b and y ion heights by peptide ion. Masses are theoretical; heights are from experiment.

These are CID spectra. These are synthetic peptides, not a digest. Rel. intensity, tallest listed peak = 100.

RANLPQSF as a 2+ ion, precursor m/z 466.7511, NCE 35
```text
166.086 27 "y1"
228.140 1 "b4(2+)"
228.146 1 "b2"
253.118 65 "y2"
276.666 4 "b5(2+)"
340.696 7 "b6(2+)"
342.188 5 "b3"
381.177 2 "y3"
384.212 63 "b7(2+)"
455.272 100 "b4"
478.230 86 "y4"
552.325 2 "b5"
591.314 4 "y5"
680.384 92 "b6"
705.357 1 "y6"
767.416 40 "b7"
```

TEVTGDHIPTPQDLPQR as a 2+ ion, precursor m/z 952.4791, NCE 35
```text
303.178 1 "y2"
330.166 1 "b3"
400.230 4 "y3"
427.206 1 "b8(2+)"
431.214 1 "b4"
488.235 1 "b5"
513.314 20 "y4"
526.256 1 "b10(2+)"
526.280 1 "y9(2+)"
574.783 1 "b11(2+)"
582.822 1 "y10(2+)"
603.262 1 "b6"
628.341 1 "y5"
638.812 1 "b12(2+)"
651.352 1 "y11(2+)"
696.326 1 "b13(2+)"
708.865 1 "y12(2+)"
737.376 1 "y13(2+)"
740.321 16 "b7"
756.400 1 "y6"
787.900 2 "y14(2+)"
801.394 1 "b15(2+)"
837.434 4 "y15(2+)"
853.405 57 "b8"
853.453 57 "y7"
865.423 1 "b16(2+)"
901.955 1 "y16(2+)"
954.500 1 "y8"
1051.505 100 "b10"
1051.553 100 "y9"
1148.558 1 "b11"
1164.637 10 "y10"
1276.617 1 "b12"
1301.696 4 "y11"
1391.644 14 "b13"
1416.723 1 "y12"
1473.745 1 "y13"
1504.728 4 "b14"
1574.792 1 "y14"
1601.781 1 "b15"
1673.861 1 "y15"
1729.839 1 "b16"
```

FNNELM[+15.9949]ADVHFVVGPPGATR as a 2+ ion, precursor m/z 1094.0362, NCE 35
```text
347.204 9 "y3"
376.162 3 "b3"
404.225 18 "y4"
501.278 11 "y5"
505.204 9 "b4"
569.312 4 "y11(2+)"
594.261 4 "b10(2+)"
598.331 45 "y6"
618.288 12 "b5"
618.846 12 "y12(2+)"
655.352 100 "y7"
676.359 8 "y13(2+)"
717.330 13 "b12(2+)"
754.421 59 "y8"
765.324 7 "b6"
785.396 6 "y15(2+)"
795.375 12 "b14(2+)"
836.361 18 "b7"
841.938 14 "y16(2+)"
843.901 10 "b15(2+)"
853.489 61 "y9"
892.427 7 "b16(2+)"
906.459 19 "y17(2+)"
920.938 28 "b17(2+)"
951.388 32 "b8"
956.457 3 "b18(2+)"
963.481 19 "y18(2+)"
1000.557 70 "y10"
1006.980 20 "b19(2+)"
1020.502 24 "y19(2+)"
1050.456 46 "b9"
1137.616 84 "y11"
1187.515 44 "b10"
1236.685 80 "y12"
1334.583 34 "b11"
1351.712 40 "y13"
1422.749 29 "y14"
1433.652 32 "b12"
1532.720 67 "b13"
1569.784 11 "y15"
1589.742 32 "b14"
1682.868 7 "y16"
1686.794 3 "b15"
1783.847 5 "b16"
1811.911 1 "y17"
1840.869 5 "b17"
1911.906 8 "b18"
1925.954 2 "y18"
```

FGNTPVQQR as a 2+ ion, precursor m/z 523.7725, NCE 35
```text
175.119 2 "y1"
205.097 2 "b2"
303.178 7 "y2"
314.182 3 "y5(2+)"
319.140 10 "b3"
364.706 1 "y6(2+)"
420.188 39 "b4"
421.728 12 "y7(2+)"
431.236 10 "y3"
450.238 2 "y8(2+)"
517.241 1 "b5"
530.305 2 "y4"
616.309 2 "b6"
627.357 100 "y5"
728.405 18 "y6"
744.367 2 "b7"
842.448 3 "y7"
872.426 2 "b8"
899.469 2 "y8"
```

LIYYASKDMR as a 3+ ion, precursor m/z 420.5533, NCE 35
```text
175.119 1 "y1"
211.097 1 "y3(2+)"
227.175 7 "b2"
275.144 1 "y4(2+)"
306.159 7 "y2"
318.660 1 "y5(2+)"
354.179 1 "y6(2+)"
390.239 1 "b3"
420.237 1 "b7(2+)"
421.186 1 "y3"
435.711 2 "y7(2+)"
477.750 3 "b8(2+)"
517.242 100 "y8(2+)"
543.270 1 "b9(2+)"
549.281 1 "y4"
553.302 1 "b4"
573.784 12 "y9(2+)"
624.339 2 "b5"
636.313 1 "y5"
707.350 1 "y6"
711.371 1 "b6"
870.414 1 "y7"
954.493 1 "b8"
```

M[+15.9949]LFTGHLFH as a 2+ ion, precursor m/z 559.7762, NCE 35
```text
156.077 1 "y1"
261.127 40 "b2"
277.148 1 "y4(2+)"
303.145 15 "y2"
305.658 1 "y5(2+)"
352.165 1 "b6(2+)"
356.182 2 "y6(2+)"
408.195 45 "b3"
416.229 13 "y3"
429.716 21 "y7(2+)"
482.241 2 "b8(2+)"
486.259 4 "y8(2+)"
509.243 12 "b4"
553.288 8 "y4"
566.264 1 "b5"
610.310 39 "y5"
703.323 13 "b6"
711.357 80 "y6"
816.407 13 "b7"
858.426 100 "y7"
963.476 46 "b8"
971.510 4 "y8"
```

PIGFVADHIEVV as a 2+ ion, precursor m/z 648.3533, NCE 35
```text
211.144 2 "b2"
217.155 3 "y2"
268.166 2 "b3"
346.197 1 "y3"
415.234 4 "b4"
419.216 2 "b8(2+)"
441.240 1 "y8(2+)"
459.281 1 "y4"
475.758 4 "b9(2+)"
514.302 4 "b5"
540.280 67 "b10(2+)"
543.285 1 "y10(2+)"
585.340 2 "b6"
589.814 100 "b11(2+)"
596.340 2 "y5"
599.827 1 "y11(2+)"
700.366 3 "b7"
711.367 2 "y6"
782.404 6 "y7"
837.425 4 "b8"
881.473 7 "y8"
950.509 8 "b9"
1028.541 2 "y9"
1079.552 24 "b10"
1085.563 14 "y10"
1178.620 3 "b11"
1198.647 1 "y11"
```

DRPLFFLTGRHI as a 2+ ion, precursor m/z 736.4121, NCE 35
```text
269.161 2 "y2"
272.135 3 "b2"
369.188 1 "b3"
388.708 1 "b6(2+)"
422.245 1 "y7(2+)"
425.262 1 "y3"
445.250 1 "b7(2+)"
482.272 1 "b4"
482.283 1 "y4"
495.774 1 "b8(2+)"
495.780 1 "y8(2+)"
524.285 1 "b9(2+)"
552.322 1 "y9(2+)"
583.331 2 "y5"
600.848 2 "y10(2+)"
602.335 12 "b10(2+)"
629.341 1 "b5"
670.865 19 "b11(2+)"
678.899 100 "y11(2+)"
696.415 3 "y6"
776.409 1 "b6"
843.484 3 "y7"
889.493 2 "b7"
990.541 3 "b8"
990.552 3 "y8"
1047.562 1 "b9"
1103.636 1 "y9"
1200.689 13 "y10"
1203.663 2 "b10"
1340.722 1 "b11"
1356.790 1 "y11"
```